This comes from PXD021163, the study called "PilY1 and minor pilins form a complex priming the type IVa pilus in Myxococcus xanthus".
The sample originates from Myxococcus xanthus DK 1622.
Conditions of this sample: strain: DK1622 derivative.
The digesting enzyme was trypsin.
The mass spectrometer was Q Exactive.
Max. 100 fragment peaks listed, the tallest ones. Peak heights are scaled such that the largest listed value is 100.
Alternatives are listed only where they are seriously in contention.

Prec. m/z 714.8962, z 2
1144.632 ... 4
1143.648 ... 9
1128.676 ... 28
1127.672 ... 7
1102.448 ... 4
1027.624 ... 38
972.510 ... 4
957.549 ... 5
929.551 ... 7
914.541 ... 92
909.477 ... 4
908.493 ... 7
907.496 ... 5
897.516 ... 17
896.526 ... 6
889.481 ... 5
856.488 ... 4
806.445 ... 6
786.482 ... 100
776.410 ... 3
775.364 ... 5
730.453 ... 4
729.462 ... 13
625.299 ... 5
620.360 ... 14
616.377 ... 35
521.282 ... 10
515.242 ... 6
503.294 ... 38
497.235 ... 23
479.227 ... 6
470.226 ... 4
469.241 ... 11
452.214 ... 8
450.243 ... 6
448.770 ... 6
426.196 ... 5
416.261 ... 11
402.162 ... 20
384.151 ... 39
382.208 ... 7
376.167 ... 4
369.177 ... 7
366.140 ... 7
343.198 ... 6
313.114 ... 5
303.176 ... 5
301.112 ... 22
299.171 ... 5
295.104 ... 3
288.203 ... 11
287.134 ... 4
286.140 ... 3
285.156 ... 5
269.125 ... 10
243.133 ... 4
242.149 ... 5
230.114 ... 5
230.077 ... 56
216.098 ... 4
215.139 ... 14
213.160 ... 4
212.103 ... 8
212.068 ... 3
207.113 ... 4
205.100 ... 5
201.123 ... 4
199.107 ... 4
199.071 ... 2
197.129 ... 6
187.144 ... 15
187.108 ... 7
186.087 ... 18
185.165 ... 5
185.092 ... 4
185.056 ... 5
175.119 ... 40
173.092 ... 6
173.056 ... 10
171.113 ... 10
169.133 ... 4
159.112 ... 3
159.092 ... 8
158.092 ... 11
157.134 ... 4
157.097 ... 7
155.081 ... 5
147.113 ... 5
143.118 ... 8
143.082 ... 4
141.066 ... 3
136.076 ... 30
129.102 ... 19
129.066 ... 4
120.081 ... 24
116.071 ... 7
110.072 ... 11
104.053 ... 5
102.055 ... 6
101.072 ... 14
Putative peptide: DGGATLQGLLSQIR
Probability: 0.99
Modifications: none
Calculated monoisotopic mass: 1427.7732 Da
Mass error: +3.2 ppm
Share of listed intensity explained: 68%
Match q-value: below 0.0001
Protein: Acyl-CoA dehydrogenase (MXAN_0422, Q1DF80)
Protein's organism: Myxococcus xanthus
Precursor neutral mass: 1427.778 Da
Explained peaks: imm Q (101.072), internal GA (129.066), internal GL-CO (143.118), internal AT-H2O (155.081), y1-NH3 (158.092), internal GL (171.113), b2 (173.056), internal AT (173.092), y1 (175.119), internal QG (186.087), internal TL-CO (187.144), internal TL-H2O (197.129), internal LS (201.123), b3-H2O (212.068), internal GAT-H2O (212.103), internal TL (215.139), internal SQ (216.098), b3 (230.077), internal GAT (230.114), internal LQ (242.149), internal GGAT (287.134), y2 (288.203), internal LQG (299.171), b4 (301.112), internal TLQ (343.198), b5-H2O (384.151), b5 (402.162), y3 (416.261), y8-H2O(2+) (448.770), b6-H2O (497.235), y4 (503.294), b6 (515.242), y5 (616.377), y12-NH3(2+) (620.360), b7-H2O (625.299), y6 (729.462), y7 (786.482), y8-H2O (896.526), y8-NH3 (897.516), y8 (914.541), y9 (1027.624), y10 (1128.676)